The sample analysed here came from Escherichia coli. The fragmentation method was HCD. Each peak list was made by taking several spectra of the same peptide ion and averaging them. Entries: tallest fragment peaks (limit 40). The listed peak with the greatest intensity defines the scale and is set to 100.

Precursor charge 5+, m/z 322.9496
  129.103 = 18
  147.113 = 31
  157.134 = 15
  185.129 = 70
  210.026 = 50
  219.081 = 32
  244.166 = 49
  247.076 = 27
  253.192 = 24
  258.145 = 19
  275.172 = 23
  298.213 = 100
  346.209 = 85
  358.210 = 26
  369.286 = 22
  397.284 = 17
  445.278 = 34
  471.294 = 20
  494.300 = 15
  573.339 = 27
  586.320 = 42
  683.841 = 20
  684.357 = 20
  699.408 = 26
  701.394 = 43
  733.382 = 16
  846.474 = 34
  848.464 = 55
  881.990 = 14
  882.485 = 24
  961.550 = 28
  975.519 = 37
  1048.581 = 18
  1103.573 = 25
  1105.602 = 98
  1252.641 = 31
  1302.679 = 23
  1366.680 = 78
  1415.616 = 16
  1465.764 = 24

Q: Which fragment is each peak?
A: 147.11 = y1 | 244.17 = y2 | 358.21 = y3 | 471.29 = y4 | 586.32 = y5 | 699.41 = y6 | 846.47 = y7 | 975.52 = y8 | 1103.57 = y9 | 247.08 = b2 | 129.10 = y1-H2O | 219.08 = a2

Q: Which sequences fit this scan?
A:
1. DMTC[Carbamidomethyl]QEFIDLNPK: 99%

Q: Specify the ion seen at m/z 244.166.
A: You are looking at y2 at m/z 244.166, which corresponds to the last 2 residues (PK), charge 1+.

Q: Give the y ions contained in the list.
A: y1, y2, y3, y4, y5, y6, y7, y8 and y9.